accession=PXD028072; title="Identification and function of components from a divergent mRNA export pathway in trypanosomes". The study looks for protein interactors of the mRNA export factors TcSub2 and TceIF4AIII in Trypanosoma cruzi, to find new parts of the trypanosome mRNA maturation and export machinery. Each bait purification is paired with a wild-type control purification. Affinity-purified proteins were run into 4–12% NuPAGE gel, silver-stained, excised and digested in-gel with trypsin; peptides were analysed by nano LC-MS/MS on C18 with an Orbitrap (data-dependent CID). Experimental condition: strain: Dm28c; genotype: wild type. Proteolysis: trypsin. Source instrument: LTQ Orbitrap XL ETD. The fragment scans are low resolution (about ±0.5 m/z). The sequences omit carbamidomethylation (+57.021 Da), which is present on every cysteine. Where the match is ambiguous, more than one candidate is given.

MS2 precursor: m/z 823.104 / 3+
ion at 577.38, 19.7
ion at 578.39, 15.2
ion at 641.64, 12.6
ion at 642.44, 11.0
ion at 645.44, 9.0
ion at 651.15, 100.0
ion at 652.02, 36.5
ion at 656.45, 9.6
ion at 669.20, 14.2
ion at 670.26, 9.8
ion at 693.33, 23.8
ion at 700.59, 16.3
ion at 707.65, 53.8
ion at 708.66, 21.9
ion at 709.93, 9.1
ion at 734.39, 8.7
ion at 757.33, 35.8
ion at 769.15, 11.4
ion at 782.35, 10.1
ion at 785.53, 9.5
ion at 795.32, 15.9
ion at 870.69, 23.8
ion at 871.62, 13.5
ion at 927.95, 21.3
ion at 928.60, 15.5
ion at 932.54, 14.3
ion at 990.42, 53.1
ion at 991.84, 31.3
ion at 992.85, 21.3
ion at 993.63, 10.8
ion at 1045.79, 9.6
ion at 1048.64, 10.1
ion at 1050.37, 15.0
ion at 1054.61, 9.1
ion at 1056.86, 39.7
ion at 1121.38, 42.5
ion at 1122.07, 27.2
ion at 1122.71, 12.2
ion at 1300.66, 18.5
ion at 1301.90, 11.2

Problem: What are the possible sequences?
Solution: LLEEENVQVLPGTIFHAPGFTR
Match probability: 99%

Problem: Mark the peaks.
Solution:
577.38	y_5
785.53	y_7
932.54	y_8
1045.79	y_9
1300.66	y_12
651.15	y_12^2+
707.65	y_13^2+
757.33	y_14^2+
870.69	y_16^2+
927.95	y_17^2+
991.84	y_18^2+
1056.86	y_19^2+
1121.38	y_20^2+
1054.61	b_9

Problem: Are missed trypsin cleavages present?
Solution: Zero.

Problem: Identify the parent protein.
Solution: Tyrosine aminotransferase (P33447), residues 368 to 389; the same sequence is also encoded elsewhere (other genes: 9).

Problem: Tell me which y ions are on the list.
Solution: y5, y7, y8, y9, y12, y13, y14, y16, y17, y18, y19 and y20.

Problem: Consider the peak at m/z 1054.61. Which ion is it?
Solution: At m/z 1054.61: b_9, corresponding to the first 9 residues (LLEEENVQV), charge 1+.